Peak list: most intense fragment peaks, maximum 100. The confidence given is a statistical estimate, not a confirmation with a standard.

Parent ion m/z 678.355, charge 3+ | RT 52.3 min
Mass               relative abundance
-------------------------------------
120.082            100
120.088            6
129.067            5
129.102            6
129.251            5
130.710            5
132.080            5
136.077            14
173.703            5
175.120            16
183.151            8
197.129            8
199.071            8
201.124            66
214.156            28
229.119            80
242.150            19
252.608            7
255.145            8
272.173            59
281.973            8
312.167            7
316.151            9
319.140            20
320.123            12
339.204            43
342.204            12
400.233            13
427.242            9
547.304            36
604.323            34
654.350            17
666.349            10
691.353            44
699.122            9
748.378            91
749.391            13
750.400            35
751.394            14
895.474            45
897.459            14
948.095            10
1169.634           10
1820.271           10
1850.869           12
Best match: QIPLQSLDLEFGSGFQPR isolated at M+1 (prob. 0.55); else QIPLQ[+0.9840]SLDLEFGSGFQPR (prob. 0.30)
Deamidation and a 13C precursor both add about 1 Da.
From protein: ER membrane protein complex subunit 1 (EMC1, Q8N766)
Precursor neutral mass: 2032.043 Da (M+1 peak)
Peaks accounted for (top candidate): [(120.082, "imm F"), (175.120, "y1"), (201.124, "internal-SL"), (214.156, "a2"), (229.119, "internal-LD"), (242.150, "b2"), (255.145, "y2-NH3"), (272.173, "y2"), (316.151, "internal-SLD"), (339.204, "b3"), (342.204, "internal-LDL"), (400.233, "y3"), (547.304, "y4"), (604.323, "y5"), (654.350, "internal-PLQSLD"), (691.353, "y6"), (748.378, "y7")]

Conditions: Sample organism: Homo sapiens. Peptides were generated by digestion with trypsin. Fragmentation: HCD.